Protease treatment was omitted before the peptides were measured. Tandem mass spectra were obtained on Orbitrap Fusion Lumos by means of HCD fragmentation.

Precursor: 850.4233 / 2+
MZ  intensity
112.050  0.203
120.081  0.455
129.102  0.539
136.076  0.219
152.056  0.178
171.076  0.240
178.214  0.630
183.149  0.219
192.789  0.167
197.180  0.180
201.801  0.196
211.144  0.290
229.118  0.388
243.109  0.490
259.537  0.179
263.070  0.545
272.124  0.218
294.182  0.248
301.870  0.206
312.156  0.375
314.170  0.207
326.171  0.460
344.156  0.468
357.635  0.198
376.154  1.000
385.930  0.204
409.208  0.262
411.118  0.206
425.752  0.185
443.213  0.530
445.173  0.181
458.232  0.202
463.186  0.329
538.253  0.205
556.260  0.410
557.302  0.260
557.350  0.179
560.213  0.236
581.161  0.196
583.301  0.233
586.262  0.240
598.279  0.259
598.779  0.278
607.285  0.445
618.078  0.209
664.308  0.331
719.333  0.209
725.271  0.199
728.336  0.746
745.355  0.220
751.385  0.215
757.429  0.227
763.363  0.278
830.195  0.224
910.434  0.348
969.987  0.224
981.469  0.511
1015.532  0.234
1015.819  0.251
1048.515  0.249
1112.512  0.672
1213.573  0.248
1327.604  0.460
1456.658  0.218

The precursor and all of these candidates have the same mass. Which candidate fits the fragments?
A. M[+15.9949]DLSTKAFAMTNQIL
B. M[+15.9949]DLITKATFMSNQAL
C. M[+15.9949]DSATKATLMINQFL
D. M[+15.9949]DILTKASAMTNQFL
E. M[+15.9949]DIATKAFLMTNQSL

A, that is, M[+15.9949]DLSTKAFAMTNQIL.

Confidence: confident
Labelled peaks: b_2 (263.070), b_3 (376.154), b_4 (463.186), b_7 (763.363), b_8 (910.434), b_9 (981.469), b_10 (1112.512), b_11 (1213.573), b_11++ (607.285), b_12 (1327.604), b_12++ (664.308), b_13++ (728.336), b_3-CH4SO (312.156), b_4-H2O (445.173), b_7-H2O (745.355), b_10-CH4SO (1048.515), b_11-H2O++ (598.279), b_13-H2O++ (719.333), internal-TNQ (344.156), imm F (120.081), b_11-H2O++ M+1 (598.779)